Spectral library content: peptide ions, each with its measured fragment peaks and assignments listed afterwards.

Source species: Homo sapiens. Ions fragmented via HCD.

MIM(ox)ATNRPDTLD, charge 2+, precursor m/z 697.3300
129.103, 5.9
172.117, 19.8
175.120, 6.1
186.087, 9.3
191.086, 4.2 <int M(ox)A-CO>
215.140, 5.2 <int TL>
217.138, 100.0 <a2+>
219.080, 4.4 <int M(ox)A>
243.135, 5.1
244.167, 4.6
245.133, 30.6 <b2+>
247.130, 5.3 <y2+>
261.128, 4.3 <int IM(ox)>
299.172, 26.2
392.169, 26.0 <b3+>
452.207, 10.6
463.205, 5.5 <b4+>
464.959, 64.7
508.745, 5.3
543.260, 10.9
560.262, 11.7 <y5+>
565.265, 6.2 <b10-H2O++>
566.263, 11.3 <y10-H2O++>
574.271, 4.5 <b10++>
616.813, 9.7
665.317, 5.1
678.932, 19.1
687.933, 46.4
716.357, 5.0 <y6+>
756.371, 5.3
830.408, 24.1 <y7+>
834.398, 9.5 <b7+>
903.406, 14.3
931.449, 38.5 <b8+>
984.484, 4.5 <y9-H2O+>
1002.489, 55.5 <y9+>
1016.485, 5.5
1085.530, 34.6 <y10-CH4SO+>
1147.521, 8.3 <b10+>
1149.525, 60.5 <y10+>
P(correct): 0.99